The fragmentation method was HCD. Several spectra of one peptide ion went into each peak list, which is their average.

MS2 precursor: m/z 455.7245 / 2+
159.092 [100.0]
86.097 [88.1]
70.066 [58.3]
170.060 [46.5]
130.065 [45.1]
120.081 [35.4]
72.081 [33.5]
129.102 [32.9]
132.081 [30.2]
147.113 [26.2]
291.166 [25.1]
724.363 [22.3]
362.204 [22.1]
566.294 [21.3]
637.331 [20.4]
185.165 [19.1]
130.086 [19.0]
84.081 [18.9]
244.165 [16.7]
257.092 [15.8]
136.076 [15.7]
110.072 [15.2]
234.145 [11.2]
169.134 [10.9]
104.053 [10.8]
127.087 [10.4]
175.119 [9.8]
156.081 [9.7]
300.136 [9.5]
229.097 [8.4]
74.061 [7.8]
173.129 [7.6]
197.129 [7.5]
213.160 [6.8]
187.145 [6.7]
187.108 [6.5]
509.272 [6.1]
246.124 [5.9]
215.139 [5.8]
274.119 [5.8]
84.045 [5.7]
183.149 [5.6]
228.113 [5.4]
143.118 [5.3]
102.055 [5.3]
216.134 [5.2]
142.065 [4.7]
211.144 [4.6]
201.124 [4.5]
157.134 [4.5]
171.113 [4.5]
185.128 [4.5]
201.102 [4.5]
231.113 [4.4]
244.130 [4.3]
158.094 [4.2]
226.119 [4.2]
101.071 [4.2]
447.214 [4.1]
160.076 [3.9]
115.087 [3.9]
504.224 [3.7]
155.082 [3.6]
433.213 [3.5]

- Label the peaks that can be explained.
  84.081: Imm-K-NH3
120.081: Imm-F
129.102: y1-H2O
130.086: y1-NH3
147.113: y1
159.092: Imm-W
216.134: y2-H2O
234.145: y2
246.124: a2
274.119: b2
291.166: y3
362.204: y4
447.214: precursor-NH3^2
509.272: y5
566.294: y6
637.331: y7
724.363: y8

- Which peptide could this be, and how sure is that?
  WSAGFAGSK
Est. probability: 99%

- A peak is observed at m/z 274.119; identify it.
  The peak at m/z 274.119 is the ion b2, which here means the first 2 residues (WS), charge 1+.

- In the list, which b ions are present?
  b2.

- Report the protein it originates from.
  Uncharacterized protein YejG (yejG, P0AD21), residues 18 to 26.

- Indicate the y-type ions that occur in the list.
  y1, y2, y3, y4, y5, y6, y7 and y8.